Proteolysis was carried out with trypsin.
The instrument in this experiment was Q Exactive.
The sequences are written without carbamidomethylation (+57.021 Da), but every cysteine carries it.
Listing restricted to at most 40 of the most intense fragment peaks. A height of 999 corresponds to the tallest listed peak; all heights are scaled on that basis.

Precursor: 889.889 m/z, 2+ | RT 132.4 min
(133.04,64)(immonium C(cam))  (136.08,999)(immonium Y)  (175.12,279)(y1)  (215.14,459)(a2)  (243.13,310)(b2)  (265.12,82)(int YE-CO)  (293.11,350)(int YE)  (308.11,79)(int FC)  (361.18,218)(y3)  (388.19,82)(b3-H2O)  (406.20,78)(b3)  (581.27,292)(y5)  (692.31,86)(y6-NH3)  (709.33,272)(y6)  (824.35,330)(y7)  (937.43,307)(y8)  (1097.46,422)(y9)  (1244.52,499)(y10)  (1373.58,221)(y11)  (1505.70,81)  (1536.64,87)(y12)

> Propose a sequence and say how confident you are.
#1 ELYEFCLDQGYADR | 99%

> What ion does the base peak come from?
The peak at m/z 136.08 is immonium Y: the immonium ion of tyrosine.

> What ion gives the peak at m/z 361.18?
Assignment for m/z 361.18: y3, i.e. the last 3 residues (ADR), charge 1+.

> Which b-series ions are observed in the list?
b2 and b3.